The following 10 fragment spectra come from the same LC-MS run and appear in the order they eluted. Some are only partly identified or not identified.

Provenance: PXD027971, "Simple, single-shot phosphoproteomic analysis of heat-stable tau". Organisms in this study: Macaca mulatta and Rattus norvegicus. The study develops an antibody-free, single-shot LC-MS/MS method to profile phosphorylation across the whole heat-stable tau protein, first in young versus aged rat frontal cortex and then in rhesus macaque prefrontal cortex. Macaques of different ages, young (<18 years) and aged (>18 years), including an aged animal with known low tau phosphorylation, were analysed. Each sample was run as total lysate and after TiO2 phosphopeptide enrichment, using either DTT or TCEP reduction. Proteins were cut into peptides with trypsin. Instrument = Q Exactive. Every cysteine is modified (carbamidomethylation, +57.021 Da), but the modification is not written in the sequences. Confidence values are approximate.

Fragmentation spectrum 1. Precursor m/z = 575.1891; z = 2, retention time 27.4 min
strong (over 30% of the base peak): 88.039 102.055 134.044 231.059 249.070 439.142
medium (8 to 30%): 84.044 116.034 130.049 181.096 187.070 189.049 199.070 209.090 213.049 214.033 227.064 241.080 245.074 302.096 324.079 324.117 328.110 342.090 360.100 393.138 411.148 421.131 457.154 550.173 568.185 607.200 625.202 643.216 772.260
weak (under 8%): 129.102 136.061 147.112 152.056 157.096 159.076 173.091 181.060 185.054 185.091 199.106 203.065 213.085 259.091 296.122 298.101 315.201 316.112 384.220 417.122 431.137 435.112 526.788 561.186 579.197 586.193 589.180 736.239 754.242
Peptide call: EPDDEGEEDD [secure, 99%]
Monoisotopic mass: 1148.3629 Da
Observed mass: 1148.364 Da
Assigned peaks: 84.04 (imm E-H2O), 88.04 (imm D), 102.06 (a1), 116.03 (y1-H2O), 134.04 (y1), 159.08 (int(EG-CO)), 185.09 (int(PD-CO)), 187.07 (int(EG)), 199.11 (a2), 209.09 (b2-H2O), 213.09 (int(PD)), 227.06 (int(DE-H2O)), 231.06 (y2-H2O), 241.08 (int(EE-H2O)), 245.07 (int(DE)), 249.07 (y2), 259.09 (int(EE)), 298.10 (int(EGE-H2O)), 302.10 (int(DEG)), 316.11 (int(EGE)), 324.12 (b3-H2O), 328.11 (int(PDD)), 360.10 (y3-H2O), 417.12 (int(DDEG)), 431.14 (int(DEGE)), 439.14 (b4-H2O), 457.15 (b4), 568.19 (b5-H2O), 586.19 (b5), 625.20 (b6-H2O), 643.22 (b6), 754.24 (b7-H2O), 772.26 (b7)

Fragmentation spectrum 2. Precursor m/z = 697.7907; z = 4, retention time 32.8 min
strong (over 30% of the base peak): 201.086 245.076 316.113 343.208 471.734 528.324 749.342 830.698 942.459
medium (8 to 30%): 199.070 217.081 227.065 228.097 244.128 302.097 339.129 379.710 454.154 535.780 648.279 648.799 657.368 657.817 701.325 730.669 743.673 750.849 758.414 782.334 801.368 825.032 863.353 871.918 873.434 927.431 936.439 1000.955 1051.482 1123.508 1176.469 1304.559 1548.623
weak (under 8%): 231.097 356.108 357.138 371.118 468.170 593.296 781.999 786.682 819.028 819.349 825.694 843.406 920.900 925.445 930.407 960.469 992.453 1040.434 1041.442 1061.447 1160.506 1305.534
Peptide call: AEDEGSTEEGGKADEDKS[+79.9663]DTEGKPAR [secure, 99%]
Monoisotopic mass: 2787.1356 Da
Observed mass: 2787.134 Da
Assigned peaks: 199.07 (int(DT-H2O)), 201.09 (b2), 217.08 (int(DT)), 227.07 (int(ED-H2O)), 231.10 (int(TE)), 244.13 (int(DK)), 245.08 (int(ED)), 302.10 (int(DEG)), 316.11 (b3), 343.21 (y3), 379.71 (y7++), 471.73 (y9-H3PO4++), 528.32 (y5), 535.78 (y10-H3PO4++), 593.30 (y11-H3PO4++), 657.37 (y6), 657.82 (y12-H3PO4++), 750.85 (y14-H3PO4++), 758.41 (y7), 782.00 (y22+++), 782.33 (y22+++ 13C), 843.41 (y16-H3PO4++), 863.35 (y24+++), 871.92 (y17-H3PO4++), 873.43 (y8), 920.90 (y17++), 936.44 (y18-H3PO4++), 942.46 (y9-H3PO4), 1000.96 (y19-H3PO4++), 1040.43 (y9), 1041.44 (y19-NH3++), 1051.48 (y20-H3PO4++), 1123.51 (y22-H3PO4++)

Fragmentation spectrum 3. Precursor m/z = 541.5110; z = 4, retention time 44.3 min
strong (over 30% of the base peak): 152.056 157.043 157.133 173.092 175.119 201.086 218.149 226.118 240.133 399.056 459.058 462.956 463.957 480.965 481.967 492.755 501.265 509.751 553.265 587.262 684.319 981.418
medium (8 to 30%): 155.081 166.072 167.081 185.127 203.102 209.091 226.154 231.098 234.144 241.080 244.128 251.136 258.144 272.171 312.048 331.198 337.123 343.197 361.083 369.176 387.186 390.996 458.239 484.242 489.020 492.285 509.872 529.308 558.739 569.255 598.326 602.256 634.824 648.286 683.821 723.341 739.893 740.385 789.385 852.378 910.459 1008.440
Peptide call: AEEKEPLTEKPKDS[+79.9663]PGEAK [probable, 90%]
Monoisotopic mass: 2162.0144 Da
Observed mass: 2162.015 Da
Assigned peaks: 173.09 (a2), 201.09 (b2), 218.15 (y2), 251.14 (y5++), 387.19 (y4-NH3), 484.24 (y5-NH3), 501.27 (y5), 569.26 (b5-H2O), 587.26 (b5), 634.82 (y12-H3PO4++), 683.82 (y12++), 684.32 (b6), 739.89 (y14-H3PO4++), 910.46 (y9-H3PO4), 1008.44 (y9)

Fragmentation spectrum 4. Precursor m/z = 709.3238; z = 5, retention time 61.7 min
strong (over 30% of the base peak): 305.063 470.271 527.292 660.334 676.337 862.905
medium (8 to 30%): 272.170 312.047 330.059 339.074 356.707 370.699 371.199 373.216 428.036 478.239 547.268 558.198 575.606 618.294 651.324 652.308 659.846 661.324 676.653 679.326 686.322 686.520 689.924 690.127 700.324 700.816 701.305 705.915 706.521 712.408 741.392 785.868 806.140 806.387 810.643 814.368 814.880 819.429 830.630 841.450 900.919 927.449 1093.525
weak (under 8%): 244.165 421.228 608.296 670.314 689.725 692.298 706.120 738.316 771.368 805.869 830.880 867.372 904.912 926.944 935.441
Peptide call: HS[+79.9663]PGVSKEDSEEQTVKPGPEEGTSEEGKGPPTR [uncertain, 60%] / HSPGVS[+79.9663]KEDSEEQTVKPGPEEGTSEEGKGPPTR [outside chance, 20%] / HSPGVSKEDS[+79.9663]EEQTVKPGPEEGTSEEGKGPPTR [outside chance, 10%]
The peaks do not settle the modification site.
Observed mass: 3541.583 Da
Assigned peaks under the best match: 305.06 (b2), 356.71 (y7++), 373.22 (y3), 421.23 (y8++), 470.27 (y4), 527.29 (y5), 575.61 (y17+++), 608.30 (y12++), 651.32 (y19+++), 689.73 (parent-H3PO4^5), 689.92 (parent-H3PO4^5 13C), 690.13 (parent-H3PO4^5 13C2), 705.92 (parent-NH3^5), 706.12 (parent-NH3^5 13C), 712.41 (y7), 785.87 (y15++), 805.87 (y16-NH3++), 841.45 (y8), 862.91 (y17++), 926.94 (y18++), 927.45 (y18++ 13C)

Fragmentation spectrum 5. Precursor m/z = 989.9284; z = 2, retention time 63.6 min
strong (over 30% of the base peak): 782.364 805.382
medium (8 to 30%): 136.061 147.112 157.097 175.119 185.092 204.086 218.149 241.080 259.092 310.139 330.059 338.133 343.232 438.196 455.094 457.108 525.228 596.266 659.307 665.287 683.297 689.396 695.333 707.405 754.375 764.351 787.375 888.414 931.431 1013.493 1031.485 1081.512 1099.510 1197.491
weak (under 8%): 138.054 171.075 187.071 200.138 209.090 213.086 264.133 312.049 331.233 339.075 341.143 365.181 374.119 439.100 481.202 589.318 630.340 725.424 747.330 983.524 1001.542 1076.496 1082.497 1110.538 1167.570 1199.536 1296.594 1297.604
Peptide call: SPPDQSAVPNT[+79.9663]PPST[+79.9663]PVK [favoured, 65%] / SPPDQSAVPNT[+79.9663]PPS[+79.9663]TPVK [outside chance, 25%]
The peaks do not settle the modification site.
Observed mass: 1977.842 Da
Assigned peaks under the best match: 147.11 (y1), 157.10 (a2), 185.09 (b2), 213.09 (int(PD)), 264.13 (b3-H2O), 310.14 (int(PPD)), 341.14 (int(PDQ)), 343.23 (y3), 438.20 (int(PPDQ)), 525.23 (b5), 596.27 (int(PPDQSA)), 665.29 (b7-H2O), 683.30 (b7), 707.41 (y7-H3PO4), 764.35 (b8-H2O), 782.36 (b8), 787.38 (y7-H2O), 805.38 (y7), 888.41 (y8-H3PO4), 1076.50 (b11-H3PO4), 1099.51 (y10-H3PO4), 1197.49 (y10)

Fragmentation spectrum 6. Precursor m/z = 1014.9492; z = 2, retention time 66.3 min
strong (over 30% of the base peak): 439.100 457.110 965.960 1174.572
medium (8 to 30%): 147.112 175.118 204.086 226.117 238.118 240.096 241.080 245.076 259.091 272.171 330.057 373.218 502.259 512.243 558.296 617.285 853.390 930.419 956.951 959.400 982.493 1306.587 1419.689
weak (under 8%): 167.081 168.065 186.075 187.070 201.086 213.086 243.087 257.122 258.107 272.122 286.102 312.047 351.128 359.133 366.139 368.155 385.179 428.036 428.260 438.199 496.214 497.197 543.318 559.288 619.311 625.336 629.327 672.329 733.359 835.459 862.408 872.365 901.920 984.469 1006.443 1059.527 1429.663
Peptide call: KPGGGDLPLHSAS[+79.9663]DDETPR [favoured, 65%] / KPGGGDLPLHS[+79.9663]ASDDETPR [outside chance, 25%]
The peaks do not settle the modification site.
Observed mass: 2027.884 Da
Assigned peaks under the best match: 175.12 (y1), 272.17 (y2), 373.22 (y3), 502.26 (y4), 512.24 (b6), 617.29 (y5), 835.46 (b9), 853.39 (y17-H3PO4++), 872.37 (y8-H3PO4), 901.92 (y18-H3PO4++), 959.40 (y9-H3PO4), 965.96 (parent-H3PO4++), 1006.44 (parent-NH3++), 1306.59 (y12-H3PO4), 1419.69 (y13-H3PO4), 1429.66 (b15-H3PO4)

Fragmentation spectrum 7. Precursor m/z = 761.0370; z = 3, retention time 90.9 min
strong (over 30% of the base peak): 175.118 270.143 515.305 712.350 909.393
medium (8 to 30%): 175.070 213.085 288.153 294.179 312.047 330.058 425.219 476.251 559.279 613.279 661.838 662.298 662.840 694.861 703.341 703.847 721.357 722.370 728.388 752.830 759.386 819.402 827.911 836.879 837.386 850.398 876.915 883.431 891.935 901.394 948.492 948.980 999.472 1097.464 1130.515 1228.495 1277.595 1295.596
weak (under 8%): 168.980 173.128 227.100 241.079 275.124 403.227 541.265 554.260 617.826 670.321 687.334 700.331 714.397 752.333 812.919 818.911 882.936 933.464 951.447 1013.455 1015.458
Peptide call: SSILQHERPVSVYQS[+79.9663]SIDR [uncertain, 50%] / SSILQHERPVSVYQSS[+79.9663]IDR [uncertain, 50%]
The peaks do not settle the modification site.
Observed mass: 2280.089 Da
Assigned peaks under the best match: 175.07 (b2), 175.12 (y1), 270.14 (b3-H2O), 288.15 (b3), 403.23 (y3), 476.25 (b8++), 559.28 (y5-H3PO4), 617.83 (b11++), 687.33 (y6-H3PO4), 694.86 (y12-H3PO4++), 759.39 (y13-H3PO4++), 812.92 (b14++), 827.91 (y14-H3PO4++), 850.40 (y7-H3PO4), 891.94 (y15-H3PO4++)

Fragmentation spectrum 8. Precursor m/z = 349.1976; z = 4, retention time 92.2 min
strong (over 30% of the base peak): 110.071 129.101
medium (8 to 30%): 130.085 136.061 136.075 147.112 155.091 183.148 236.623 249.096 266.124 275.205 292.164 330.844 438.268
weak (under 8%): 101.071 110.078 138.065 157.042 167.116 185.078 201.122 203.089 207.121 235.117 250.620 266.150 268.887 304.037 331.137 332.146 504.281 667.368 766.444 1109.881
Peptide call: HQPHKVTQYKK [secure, 99%]
Monoisotopic mass: 1392.7626 Da
Observed mass: 1392.761 Da
Assigned peaks: 101.07 (imm Q), 110.07 (imm H), 129.10 (y1-H2O), 130.09 (y1-NH3), 136.08 (imm Y), 147.11 (y1), 201.12 (int(VT)), 207.12 (int(PH-CO)), 235.12 (int(PH)), 249.10 (b2-NH3), 250.62 (b4++), 266.12 (b2), 275.21 (y2), 292.16 (int(YK)), 438.27 (y3), 667.37 (y5), 766.44 (y6)

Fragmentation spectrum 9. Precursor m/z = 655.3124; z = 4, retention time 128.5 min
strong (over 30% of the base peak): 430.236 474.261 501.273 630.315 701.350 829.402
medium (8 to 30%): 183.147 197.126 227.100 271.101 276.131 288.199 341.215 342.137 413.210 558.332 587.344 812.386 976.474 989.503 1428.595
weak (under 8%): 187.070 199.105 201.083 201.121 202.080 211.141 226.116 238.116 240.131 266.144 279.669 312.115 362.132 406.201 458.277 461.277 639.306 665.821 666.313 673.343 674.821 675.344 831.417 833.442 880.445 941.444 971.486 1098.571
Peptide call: SNS[+79.9663]APLIHGLSDSSPVFQAEAPSAR [uncertain, 45%] / SNSAPLIHGLSDSS[+79.9663]PVFQAEAPSAR [outside chance, 15%] / SNSAPLIHGLS[+79.9663]DSSPVFQAEAPSAR [outside chance, 15%] / SNSAPLIHGLSDS[+79.9663]SPVFQAEAPSAR [outside chance, 5%] / none of these [outside chance, 20%]
The peaks do not settle the modification site.
Observed mass: 2617.220 Da
Assigned peaks under the best match: 183.15 (int(PL-CO)), 197.13 (int(PV)), 201.08 (int(AE)), 201.12 (int(LS)), 202.08 (b2), 211.14 (int(PL)), 271.10 (b3-H3PO4), 276.13 (int(FQ)), 342.14 (b4-H3PO4), 406.20 (y8-H2O++), 413.21 (y4-NH3), 430.24 (y4), 501.27 (y5), 630.32 (y6), 674.82 (b14-H3PO4++), 701.35 (y7), 812.39 (y8-NH3), 829.40 (y8), 976.47 (y9), 1428.60 (b14-H2O)

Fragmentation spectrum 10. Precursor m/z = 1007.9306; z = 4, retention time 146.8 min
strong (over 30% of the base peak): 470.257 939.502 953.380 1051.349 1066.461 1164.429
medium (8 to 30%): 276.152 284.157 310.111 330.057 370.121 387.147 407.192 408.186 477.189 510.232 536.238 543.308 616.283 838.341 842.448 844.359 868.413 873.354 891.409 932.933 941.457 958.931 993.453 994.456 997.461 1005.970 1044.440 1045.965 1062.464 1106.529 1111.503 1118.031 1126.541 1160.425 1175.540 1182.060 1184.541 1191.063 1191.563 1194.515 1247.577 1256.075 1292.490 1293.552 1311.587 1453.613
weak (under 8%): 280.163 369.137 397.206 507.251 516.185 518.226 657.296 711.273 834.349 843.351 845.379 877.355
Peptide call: VPSPGS[+79.9663]SEDDLQEEEQLEQAIKEHLGQGS[+79.9663]SQEMEK [outside chance, 20%] / VPSPGS[+79.9663]SEDDLQEEEQLEQAIKEHLGQGSS[+79.9663]QEMEK [outside chance, 20%] / VPSPGSS[+79.9663]EDDLQEEEQLEQAIKEHLGQGS[+79.9663]SQEMEK [outside chance, 15%] / VPSPGSS[+79.9663]EDDLQEEEQLEQAIKEHLGQGSS[+79.9663]QEMEK [outside chance, 15%] / none of these [outside chance, 30%]
The peaks do not settle the modification site.
Observed mass: 4027.693 Da
Assigned peaks under the best match: 276.15 (y2), 284.16 (b3), 369.14 (int(QEE-H2O)), 387.15 (int(QEE)), 407.19 (y3), 507.25 (b6-H3PO4), 516.19 (int(QEEE)), 518.23 (y4-H2O), 536.24 (y4), 834.35 (y14++), 838.34 (b9-H3PO4), 877.36 (y8-H3PO4), 941.46 (y17-H3PO4++), 953.38 (b10-H3PO4), 993.45 (y25+++), 1005.97 (y18-H3PO4++), 1045.97 (y18-H2O++), 1051.35 (b10), 1066.46 (b11-H3PO4), 1111.50 (y19++), 1126.54 (y20-H3PO4++), 1160.43 (y10), 1164.43 (b11), 1175.54 (y20++), 1191.06 (y21-H3PO4++), 1191.56 (y21-H3PO4++ 13C), 1194.52 (b12-H3PO4), 1292.49 (b12)